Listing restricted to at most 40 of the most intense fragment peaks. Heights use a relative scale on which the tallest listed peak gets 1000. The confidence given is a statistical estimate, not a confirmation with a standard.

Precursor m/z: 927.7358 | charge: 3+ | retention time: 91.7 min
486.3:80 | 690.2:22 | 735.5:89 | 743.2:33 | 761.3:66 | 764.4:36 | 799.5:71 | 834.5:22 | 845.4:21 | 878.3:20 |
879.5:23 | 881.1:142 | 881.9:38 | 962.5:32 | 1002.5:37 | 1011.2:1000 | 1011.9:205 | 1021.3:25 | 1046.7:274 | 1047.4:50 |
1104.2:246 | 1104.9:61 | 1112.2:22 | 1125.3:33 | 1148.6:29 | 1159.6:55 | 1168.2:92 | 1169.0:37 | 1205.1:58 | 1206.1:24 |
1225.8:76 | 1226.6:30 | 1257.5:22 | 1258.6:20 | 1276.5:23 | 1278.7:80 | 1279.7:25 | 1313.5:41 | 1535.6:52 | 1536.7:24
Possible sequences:
* N[Deamidated]DTDQDAPYYQRPSSYDYDPTLR, 0.70
* NDTDQ[Deamidated]DAPYYQRPSSYDYDPTLR, 0.25
Too few site-determining ions to place the modification firmly.
Source protein: Interference hedgehog (ihog, Q9VM64)
Residues: 791-813
Species: Drosophila melanogaster
Annotated peaks (first sequence): y4 = 486.3; y6 = 764.4; y7 = 879.5; y11 = 1313.5; y12++ = 735.5; y13++ = 799.5; y14++ = 881.1; y15++ = 962.5; y16++ = 1011.2; y17++ = 1046.7; y18++ = 1104.2; y19++ = 1168.2; y20++ = 1225.8; b6 = 690.2; b7 = 761.3; b9 = 1021.3; b19++ = 1148.6; b7-H2O = 743.2

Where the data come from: Sample origin: Drosophila melanogaster. Recorded for this sample: material: whole larvae; genotype: act-Gal4, Gal80ts > UAS-Ihog-RFP; treatment: RFP-Trap pull-down of Ihog-RFP; time: 18 h transgene expression; extract: RFP-Trap immunoprecipitate. Digestion was done with trypsin. Acquired on LTQ Orbitrap Velos with CID. Low-resolution MS/MS; allow 0.5 m/z on fragment masses.